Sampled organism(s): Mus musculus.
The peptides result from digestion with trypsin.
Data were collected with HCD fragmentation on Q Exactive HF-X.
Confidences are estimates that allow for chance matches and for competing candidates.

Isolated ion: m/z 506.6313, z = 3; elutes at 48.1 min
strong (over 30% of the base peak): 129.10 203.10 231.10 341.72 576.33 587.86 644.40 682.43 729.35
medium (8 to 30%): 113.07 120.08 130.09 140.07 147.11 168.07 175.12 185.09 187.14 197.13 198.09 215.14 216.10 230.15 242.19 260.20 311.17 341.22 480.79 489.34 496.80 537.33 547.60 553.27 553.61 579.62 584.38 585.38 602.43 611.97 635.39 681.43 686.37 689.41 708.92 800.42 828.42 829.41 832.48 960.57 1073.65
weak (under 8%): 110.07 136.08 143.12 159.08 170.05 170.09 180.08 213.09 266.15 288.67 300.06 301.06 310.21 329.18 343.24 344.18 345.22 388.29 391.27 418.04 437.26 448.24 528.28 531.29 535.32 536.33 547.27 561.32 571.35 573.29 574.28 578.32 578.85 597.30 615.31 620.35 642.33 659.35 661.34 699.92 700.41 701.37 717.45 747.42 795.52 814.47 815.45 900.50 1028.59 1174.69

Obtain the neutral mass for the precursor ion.
Taking the proton mass 1.00728 off the m/z and then multiplying by 3 gives 1516.872 Da.

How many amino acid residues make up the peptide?
Number of residues: 13.

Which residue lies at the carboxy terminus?
K = lysine.

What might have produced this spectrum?
TEITLKDDLTKLK
ID confidence: 99%
Other contenders: none

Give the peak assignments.
- 129.10: y1-H2O
- 130.09: y1-NH3
- 147.11: y1
- 203.10: a2
- 213.09: b2-H2O
- 231.10: b2
- 242.19: y2-H2O
- 260.20: y2
- 344.18: b3
- 388.29: y3
- 480.79: y8(2+)
- 489.34: y4
- 537.33: y9(2+)
- 578.85: y10-H2O(2+)
- 587.86: y10(2+)
- 602.43: y5
- 635.39: y11-H2O(2+)
- 644.40: y11(2+)
- 699.92: y12-H2O(2+)
- 708.92: y12(2+)
- 717.45: y6
- 814.47: y7-H2O
- 815.45: y7-NH3
- 832.48: y7
- 960.57: y8
- 1073.65: y9
- 1174.69: y10
Likely also present: REELSNVLAAMRK, 3+, precursor 506.28. Ions: b4 528.28, y5 576.33, b5 615.31, y6 689.41, b6 729.35, b7 828.42